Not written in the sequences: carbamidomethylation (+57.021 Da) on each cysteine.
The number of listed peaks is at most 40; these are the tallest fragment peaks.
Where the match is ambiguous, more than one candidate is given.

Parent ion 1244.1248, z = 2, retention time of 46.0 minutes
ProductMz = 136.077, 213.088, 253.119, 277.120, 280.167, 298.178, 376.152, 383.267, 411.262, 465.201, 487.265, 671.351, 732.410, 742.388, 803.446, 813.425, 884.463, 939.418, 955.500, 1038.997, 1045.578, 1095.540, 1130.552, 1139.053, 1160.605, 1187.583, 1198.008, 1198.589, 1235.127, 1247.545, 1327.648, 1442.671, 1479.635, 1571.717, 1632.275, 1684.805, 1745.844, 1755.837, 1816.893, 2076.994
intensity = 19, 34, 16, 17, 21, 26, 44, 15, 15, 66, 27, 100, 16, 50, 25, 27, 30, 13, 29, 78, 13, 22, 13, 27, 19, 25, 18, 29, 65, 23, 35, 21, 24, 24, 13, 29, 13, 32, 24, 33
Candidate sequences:
#1 LPSLPSHALEDEGWAAAAPSPGSAR | confident
PTMs: none; Calculated mass: 2486.2190 Da; Intensity explained: 73%; Cleavages seen: 15 of 24; Protein: Cdc42 effector protein 4 (CDC42EP4, Q9H3Q1); Residues: 273-297; Protein's organism: Homo sapiens; Neutral mass: 2486.235 Da
Peaks accounted for:
- y_5, 487.265
- y_7, 671.351
- y_8, 742.388
- y_9, 813.425
- y_10, 884.463
- y_11, 955.500
- y_14, 1327.648
- y_15, 1442.671
- y_16, 1571.717
- y_17, 1684.805
- y_18, 1755.837
- y_21, 2076.994
- y_21++, 1038.997
- y_22++, 1095.540
- y_23++, 1139.053
- y_24++, 1187.583
- b_3, 298.178
- b_4, 411.262
- b_7, 732.410
- b_8, 803.446
- b_10, 1045.578
- b_11, 1160.605
- b_17, 1745.844
- b_18, 1816.893
- y_23-NH3++, 1130.552
- b_3-H2O, 280.167
- a_4, 383.267
- parent-H2O++, 1235.127

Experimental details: Organism of origin: Homo sapiens. Fragmentation mode: HCD.